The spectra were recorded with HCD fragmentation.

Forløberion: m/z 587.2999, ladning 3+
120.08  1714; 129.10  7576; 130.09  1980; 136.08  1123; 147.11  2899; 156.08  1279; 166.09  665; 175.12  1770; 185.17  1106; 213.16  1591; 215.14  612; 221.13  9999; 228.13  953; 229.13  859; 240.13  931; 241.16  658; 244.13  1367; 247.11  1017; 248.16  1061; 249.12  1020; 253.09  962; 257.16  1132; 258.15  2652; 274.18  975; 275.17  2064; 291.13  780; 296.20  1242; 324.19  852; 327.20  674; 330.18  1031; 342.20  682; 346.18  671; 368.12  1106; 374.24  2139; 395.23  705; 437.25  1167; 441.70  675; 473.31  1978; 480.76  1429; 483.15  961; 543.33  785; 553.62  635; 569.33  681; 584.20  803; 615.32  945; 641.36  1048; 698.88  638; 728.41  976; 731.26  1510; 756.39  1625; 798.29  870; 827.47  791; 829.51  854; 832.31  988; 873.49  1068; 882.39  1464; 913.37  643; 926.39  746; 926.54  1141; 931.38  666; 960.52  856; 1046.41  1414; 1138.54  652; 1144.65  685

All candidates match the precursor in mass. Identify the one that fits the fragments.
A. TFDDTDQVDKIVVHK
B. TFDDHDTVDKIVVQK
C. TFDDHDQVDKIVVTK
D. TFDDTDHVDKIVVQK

B fits best.

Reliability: 0.99
Explained peaks:
- 120.08: imm. F
- 129.10: y1-H2O
- 130.09: y1-NH3
- 147.11: y1
- 185.17: int IV-CO
- 213.16: int IV
- 221.13: a2
- 228.13: int VQ
- 244.13: int DK
- 249.12: b2
- 253.09: int DH
- 257.16: y2-H2O
- 258.15: y2-NH3
- 275.17: y2
- 327.20: int VVQ
- 368.12: int DDH
- 374.24: y3
- 473.31: y4
- 483.15: int DDHD
- 553.62: y14^3
- 641.36: y11^2
- 698.88: y12^2
- 731.26: b6
- 756.39: y13^2
- 829.51: y7
- 832.31: b7
- 913.37: b8-H2O
- 931.38: b8
- 1046.41: b9
- 1144.65: y10